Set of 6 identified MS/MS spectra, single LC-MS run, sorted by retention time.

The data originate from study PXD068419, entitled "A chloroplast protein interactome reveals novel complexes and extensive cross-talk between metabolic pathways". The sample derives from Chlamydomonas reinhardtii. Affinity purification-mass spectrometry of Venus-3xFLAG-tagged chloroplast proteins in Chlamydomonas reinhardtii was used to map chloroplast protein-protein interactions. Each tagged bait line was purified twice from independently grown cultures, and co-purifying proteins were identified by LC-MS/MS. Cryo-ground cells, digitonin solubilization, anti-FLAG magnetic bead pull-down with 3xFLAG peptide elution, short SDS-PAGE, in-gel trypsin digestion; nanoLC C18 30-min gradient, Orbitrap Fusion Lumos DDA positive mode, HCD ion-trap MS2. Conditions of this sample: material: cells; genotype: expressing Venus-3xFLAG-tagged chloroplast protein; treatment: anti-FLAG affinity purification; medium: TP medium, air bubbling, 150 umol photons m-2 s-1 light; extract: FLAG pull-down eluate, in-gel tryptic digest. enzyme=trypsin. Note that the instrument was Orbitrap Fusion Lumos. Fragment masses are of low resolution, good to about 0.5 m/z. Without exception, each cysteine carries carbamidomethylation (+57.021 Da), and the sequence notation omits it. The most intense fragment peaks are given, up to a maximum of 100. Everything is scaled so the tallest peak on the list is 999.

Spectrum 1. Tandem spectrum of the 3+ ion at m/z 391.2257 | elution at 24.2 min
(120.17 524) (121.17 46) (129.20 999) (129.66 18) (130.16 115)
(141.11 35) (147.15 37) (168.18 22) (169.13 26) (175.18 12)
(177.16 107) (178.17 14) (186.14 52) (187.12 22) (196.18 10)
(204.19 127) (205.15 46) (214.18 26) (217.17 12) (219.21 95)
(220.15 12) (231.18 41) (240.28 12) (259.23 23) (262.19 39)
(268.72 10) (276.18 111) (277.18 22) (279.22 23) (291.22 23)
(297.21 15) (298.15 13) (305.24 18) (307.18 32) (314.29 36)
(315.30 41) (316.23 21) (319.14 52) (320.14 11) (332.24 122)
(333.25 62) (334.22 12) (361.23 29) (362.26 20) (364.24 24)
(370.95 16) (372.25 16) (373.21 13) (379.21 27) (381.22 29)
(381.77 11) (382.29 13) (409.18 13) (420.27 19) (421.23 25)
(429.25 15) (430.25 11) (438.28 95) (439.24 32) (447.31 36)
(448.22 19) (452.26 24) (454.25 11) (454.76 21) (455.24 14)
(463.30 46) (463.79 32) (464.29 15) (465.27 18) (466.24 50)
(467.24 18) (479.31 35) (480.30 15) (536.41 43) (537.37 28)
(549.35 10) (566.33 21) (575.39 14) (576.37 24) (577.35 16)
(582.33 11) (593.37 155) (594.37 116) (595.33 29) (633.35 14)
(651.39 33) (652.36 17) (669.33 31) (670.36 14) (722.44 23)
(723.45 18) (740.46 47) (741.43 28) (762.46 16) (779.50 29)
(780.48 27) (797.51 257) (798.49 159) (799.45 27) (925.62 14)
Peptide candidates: {"VFKGFGGFKGK": 0.99}
Precursor mass error: +0.3 ppm; Explained intensity: 55%; Neutral mass: 1170.655 Da; Order not shown by the fragments: V1-F2
Peak annotations: 147.15 y1 +K, 204.19 y2 +G, 332.24 y3 +K, 479.31 y4 +F, 536.41 y5 +G, 593.37 y6 +G, 740.46 y7 +F, 797.51 y8 +G, 463.30 y9++ +K, 129.20 y1-H2O, 186.14 y2-H2O, 314.29 y3-H2O, 219.21 a2, 120.17 imm F, 480.30 y4 isotope, 741.43 y7 isotope, 798.49 y8 isotope

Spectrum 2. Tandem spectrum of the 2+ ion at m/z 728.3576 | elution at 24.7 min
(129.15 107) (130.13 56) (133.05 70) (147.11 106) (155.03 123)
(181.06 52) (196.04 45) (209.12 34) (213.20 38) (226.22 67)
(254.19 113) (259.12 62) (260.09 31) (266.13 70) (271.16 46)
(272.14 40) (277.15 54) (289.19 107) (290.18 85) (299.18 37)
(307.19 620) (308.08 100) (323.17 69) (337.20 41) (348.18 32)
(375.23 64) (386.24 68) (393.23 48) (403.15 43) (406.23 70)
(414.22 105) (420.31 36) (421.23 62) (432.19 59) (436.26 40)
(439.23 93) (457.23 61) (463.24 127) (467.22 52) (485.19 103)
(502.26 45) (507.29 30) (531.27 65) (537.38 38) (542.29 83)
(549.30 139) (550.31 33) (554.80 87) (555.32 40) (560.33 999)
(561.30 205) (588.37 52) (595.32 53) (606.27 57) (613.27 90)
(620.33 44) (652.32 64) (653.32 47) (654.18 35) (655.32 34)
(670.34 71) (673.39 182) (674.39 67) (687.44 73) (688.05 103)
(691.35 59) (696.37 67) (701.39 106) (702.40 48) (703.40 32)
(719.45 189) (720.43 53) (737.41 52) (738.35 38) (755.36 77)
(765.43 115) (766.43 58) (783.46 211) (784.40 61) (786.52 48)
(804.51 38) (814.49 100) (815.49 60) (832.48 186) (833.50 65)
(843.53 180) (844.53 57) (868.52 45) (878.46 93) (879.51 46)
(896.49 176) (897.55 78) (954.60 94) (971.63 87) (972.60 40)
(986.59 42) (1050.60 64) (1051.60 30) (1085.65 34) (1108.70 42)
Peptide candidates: {"EM[+15.9949]AHQGLLPGVCK": 0.99}
Precursor mass error: -0.2 ppm; Explained intensity: 58%; Neutral mass: 1454.701 Da; Order not shown by the fragments: E1-M2
Peak annotations: 147.11 y1 +K, 307.19 y2 +C, 406.23 y3 +V, 463.24 y4 +G, 560.33 y5 +P, 673.39 y6 +L, 786.52 y7 +L, 843.53 y8 +G, 971.63 y9 +Q, 1108.70 y10 +H, 554.80 y10++, 277.15 b2 +EM[+15.9949], 348.18 b3 +A, 485.19 b4 +H, 613.27 b5 +Q, 670.34 b6 +G, 783.46 b7 +L, 896.49 b8 +L, 1050.60 b10 +PG, 129.15 y1-H2O, 289.19 y2-H2O, 542.29 y5-H2O, 954.60 y9-NH3, 259.12 b2-H2O, 467.22 b4-H2O, 595.32 b5-H2O, 652.32 b6-H2O, 765.43 b7-H2O, 878.46 b8-H2O, 457.23 a4, 755.36 a7, 868.52 a8, 719.45 p-H2O++, 561.30 y5 isotope, 674.39 y6 isotope, 784.40 b7 isotope, 844.53 y8 isotope, 897.55 b8 isotope, 972.60 y9 isotope, 1051.60 b10 isotope

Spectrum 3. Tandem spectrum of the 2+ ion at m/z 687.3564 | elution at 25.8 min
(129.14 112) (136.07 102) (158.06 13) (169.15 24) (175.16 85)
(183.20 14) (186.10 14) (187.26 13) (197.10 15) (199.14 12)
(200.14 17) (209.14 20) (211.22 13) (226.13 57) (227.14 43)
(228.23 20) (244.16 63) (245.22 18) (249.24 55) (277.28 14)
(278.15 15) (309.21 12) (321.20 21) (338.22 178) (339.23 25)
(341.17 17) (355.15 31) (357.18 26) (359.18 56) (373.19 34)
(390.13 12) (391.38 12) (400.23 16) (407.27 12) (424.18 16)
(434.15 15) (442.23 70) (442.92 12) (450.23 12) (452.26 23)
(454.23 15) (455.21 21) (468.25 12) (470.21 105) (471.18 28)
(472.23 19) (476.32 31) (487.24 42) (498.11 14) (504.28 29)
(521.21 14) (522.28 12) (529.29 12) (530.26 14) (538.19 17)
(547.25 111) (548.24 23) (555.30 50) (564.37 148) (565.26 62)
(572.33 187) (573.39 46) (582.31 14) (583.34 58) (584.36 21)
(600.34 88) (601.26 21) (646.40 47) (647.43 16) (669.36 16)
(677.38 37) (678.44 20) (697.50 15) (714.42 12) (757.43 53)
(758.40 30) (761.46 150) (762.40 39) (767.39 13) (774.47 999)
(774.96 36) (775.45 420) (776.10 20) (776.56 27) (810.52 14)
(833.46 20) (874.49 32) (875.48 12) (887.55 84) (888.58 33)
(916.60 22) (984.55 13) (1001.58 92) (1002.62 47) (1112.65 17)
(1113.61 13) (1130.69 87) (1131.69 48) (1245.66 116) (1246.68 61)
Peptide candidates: {"KDENIPLPEYR": 0.99}
Precursor mass error: -0.3 ppm; Explained intensity: 60%; Neutral mass: 1372.698 Da; Order not shown by the fragments: P8-E9
Peak annotations: 175.16 y1 +R, 338.22 y2 +Y, 564.37 y4 +PE, 677.38 y5 +L, 774.47 y6 +P, 887.55 y7 +I, 1001.58 y8 +N, 1130.69 y9 +E, 1245.66 y10 +D, 244.16 b2 +KD, 373.19 b3 +E, 487.24 b4 +N, 600.34 b5 +I, 321.20 y2-NH3, 547.25 y4-NH3, 757.43 y6-NH3, 226.13 b2-H2O, 355.15 b3-H2O, 470.21 b4-NH3, 583.34 b5-NH3, 572.33 a5, 136.07 imm Y, 471.18 b4-NH3 isotope, 548.24 y4-NH3 isotope, 565.26 y4 isotope, 584.36 b5-NH3 isotope, 601.26 b5 isotope, 758.40 y6-NH3 isotope, 888.58 y7 isotope, 1002.62 y8 isotope, 1131.69 y9 isotope, 1246.68 y10 isotope

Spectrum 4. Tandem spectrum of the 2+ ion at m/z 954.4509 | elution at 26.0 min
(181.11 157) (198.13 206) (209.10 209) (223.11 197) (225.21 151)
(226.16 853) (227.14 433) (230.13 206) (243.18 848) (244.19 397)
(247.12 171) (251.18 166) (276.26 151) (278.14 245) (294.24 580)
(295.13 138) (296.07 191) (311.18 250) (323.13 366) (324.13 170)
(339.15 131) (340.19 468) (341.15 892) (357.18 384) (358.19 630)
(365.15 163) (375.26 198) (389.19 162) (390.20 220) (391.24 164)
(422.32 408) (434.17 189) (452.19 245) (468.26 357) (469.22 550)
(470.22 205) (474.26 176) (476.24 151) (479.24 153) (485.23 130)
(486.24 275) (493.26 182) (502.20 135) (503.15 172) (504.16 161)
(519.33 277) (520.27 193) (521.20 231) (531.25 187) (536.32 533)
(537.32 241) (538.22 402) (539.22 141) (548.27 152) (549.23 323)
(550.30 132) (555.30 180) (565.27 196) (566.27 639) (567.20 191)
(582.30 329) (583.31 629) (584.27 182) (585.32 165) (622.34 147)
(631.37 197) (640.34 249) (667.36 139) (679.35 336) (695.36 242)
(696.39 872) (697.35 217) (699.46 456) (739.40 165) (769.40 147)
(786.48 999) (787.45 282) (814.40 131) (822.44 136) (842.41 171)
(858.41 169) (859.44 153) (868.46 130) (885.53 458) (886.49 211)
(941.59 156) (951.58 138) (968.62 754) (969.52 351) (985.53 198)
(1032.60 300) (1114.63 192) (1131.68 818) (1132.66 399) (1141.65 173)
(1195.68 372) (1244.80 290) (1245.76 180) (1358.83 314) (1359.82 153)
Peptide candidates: {"QDNQNLYM[+15.9949]VSYNKFK": 0.99}
Precursor mass error: -0.6 ppm; Explained intensity: 43%; Neutral mass: 1906.887 Da; Order not shown by the fragments: Q1-N3, N5-L6, F14-K15
Peak annotations: 294.24 y2 +FK, 422.32 y3 +K, 536.32 y4 +N, 699.46 y5 +Y, 786.48 y6 +S, 885.53 y7 +V, 1032.60 y8 +M[+15.9949], 1195.68 y9 +Y, 358.19 b3 +QDN, 486.24 b4 +Q, 276.26 y2-H2O, 519.33 y4-NH3, 769.40 y6-NH3, 868.46 y7-NH3, 226.16 b2-H2O, 340.19 b3-H2O, 341.15 b3-NH3, 468.26 b4-H2O, 469.22 b4-NH3, 582.30 b5-H2O, 583.31 b5-NH3, 695.36 b6-H2O, 696.39 b6-NH3, 858.41 b7-H2O, 470.22 b4-NH3 isotope, 537.32 y4 isotope, 584.27 b5-NH3 isotope, 697.35 b6-NH3 isotope, 787.45 y6 isotope, 886.49 y7 isotope

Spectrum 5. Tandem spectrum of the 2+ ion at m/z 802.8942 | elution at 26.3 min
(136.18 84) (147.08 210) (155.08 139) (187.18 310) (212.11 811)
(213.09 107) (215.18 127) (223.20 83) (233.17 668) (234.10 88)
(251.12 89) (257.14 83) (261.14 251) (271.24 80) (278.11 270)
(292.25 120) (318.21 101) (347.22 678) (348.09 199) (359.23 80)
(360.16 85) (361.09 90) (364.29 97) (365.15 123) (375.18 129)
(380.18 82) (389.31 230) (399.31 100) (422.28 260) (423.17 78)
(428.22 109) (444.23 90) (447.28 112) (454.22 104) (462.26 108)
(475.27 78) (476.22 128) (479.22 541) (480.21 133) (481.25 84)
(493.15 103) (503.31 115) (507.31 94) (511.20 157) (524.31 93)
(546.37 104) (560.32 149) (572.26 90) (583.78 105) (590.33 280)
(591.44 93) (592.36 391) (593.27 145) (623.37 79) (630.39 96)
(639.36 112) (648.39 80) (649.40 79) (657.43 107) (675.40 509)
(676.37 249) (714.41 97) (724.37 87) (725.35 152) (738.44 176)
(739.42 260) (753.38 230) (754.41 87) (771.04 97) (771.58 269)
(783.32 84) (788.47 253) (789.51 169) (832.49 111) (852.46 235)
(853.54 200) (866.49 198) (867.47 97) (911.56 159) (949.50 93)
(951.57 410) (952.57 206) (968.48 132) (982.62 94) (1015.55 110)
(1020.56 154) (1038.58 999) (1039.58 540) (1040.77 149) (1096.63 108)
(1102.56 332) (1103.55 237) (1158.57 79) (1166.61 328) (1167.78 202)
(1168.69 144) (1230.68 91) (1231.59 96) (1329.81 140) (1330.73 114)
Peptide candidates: {"GGPYKSYIM[+15.9949]LGGSMK": 0.99}
Precursor mass error: +0.0 ppm; Explained intensity: 40%; Neutral mass: 1603.774 Da; Order not shown by the fragments: G1-P3
Peak annotations: 147.08 y1 +K, 278.11 y2 +M, 365.15 y3 +S, 422.28 y4 +G, 479.22 y5 +G, 592.36 y6 +L, 739.42 y7 +M[+15.9949], 852.46 y8 +I, 1015.55 y9 +Y, 1102.56 y10 +S, 1230.68 y11 +K, 212.11 b3 +GGP, 375.18 b4 +Y, 503.31 b5 +K, 590.33 b6 +S, 753.38 b7 +Y, 866.49 b8 +I, 261.14 y2-NH3, 462.26 y5-NH3, 572.26 b6-H2O, 1166.61 b11-NH3, 475.27 a5, 347.22 a4 or y3-H2O, 136.18 imm Y, 423.17 y4 isotope, 480.21 y5 isotope, 591.44 b6 isotope, 593.27 y6 isotope, 754.41 b7 isotope, 867.47 b8 isotope, 1103.55 y10 isotope, 1167.78 b11-NH3 isotope

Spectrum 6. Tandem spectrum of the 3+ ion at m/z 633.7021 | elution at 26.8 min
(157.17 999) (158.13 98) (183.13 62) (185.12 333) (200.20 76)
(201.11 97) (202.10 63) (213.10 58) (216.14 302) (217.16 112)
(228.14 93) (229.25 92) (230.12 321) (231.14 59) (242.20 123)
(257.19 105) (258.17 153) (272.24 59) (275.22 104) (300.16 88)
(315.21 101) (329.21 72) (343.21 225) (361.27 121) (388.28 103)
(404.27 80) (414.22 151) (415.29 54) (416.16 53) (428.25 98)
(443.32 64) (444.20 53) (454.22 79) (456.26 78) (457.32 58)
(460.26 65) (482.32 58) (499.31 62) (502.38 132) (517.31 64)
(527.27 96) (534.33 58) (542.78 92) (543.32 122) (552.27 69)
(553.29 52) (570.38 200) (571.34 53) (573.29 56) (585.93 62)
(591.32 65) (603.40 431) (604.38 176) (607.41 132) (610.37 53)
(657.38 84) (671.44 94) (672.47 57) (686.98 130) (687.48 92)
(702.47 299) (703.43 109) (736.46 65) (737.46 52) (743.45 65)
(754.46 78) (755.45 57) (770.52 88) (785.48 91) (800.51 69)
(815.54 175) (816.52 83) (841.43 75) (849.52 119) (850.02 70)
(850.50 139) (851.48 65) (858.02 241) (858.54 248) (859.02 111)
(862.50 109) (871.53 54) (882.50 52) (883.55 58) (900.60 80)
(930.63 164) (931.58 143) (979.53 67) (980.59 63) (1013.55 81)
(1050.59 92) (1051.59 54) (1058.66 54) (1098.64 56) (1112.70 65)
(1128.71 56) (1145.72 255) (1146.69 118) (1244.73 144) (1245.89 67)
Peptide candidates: {"AIDNIKVSKDLVTNLQK": 0.99}
Precursor mass error: +0.4 ppm; Explained intensity: 46%; Neutral mass: 1898.084 Da; Order not shown by the fragments: A1-I2, Q16-K17
Peak annotations: 275.22 y2 +QK, 388.28 y3 +L, 502.38 y4 +N, 603.40 y5 +T, 702.47 y6 +V, 815.54 y7 +L, 930.63 y8 +D, 1058.66 y9 +K, 1145.72 y10 +S, 573.29 y10++, 1244.73 y11 +V, 686.98 y12++ +K, 743.45 y13++ +I, 800.51 y14++ +N, 858.02 y15++ +D, 185.12 b2 +AI, 300.16 b3 +D, 414.22 b4 +N, 527.27 b5 +I, 754.46 b7 +KV, 841.43 b8 +S, 257.19 y2-H2O, 258.17 y2-NH3, 1128.71 y10-NH3, 736.46 b7-H2O, 157.17 a2, 272.24 a3, 415.29 b4 isotope, 604.38 y5 isotope, 703.43 y6 isotope, 816.52 y7 isotope, 1146.69 y10 isotope, 1245.89 y11 isotope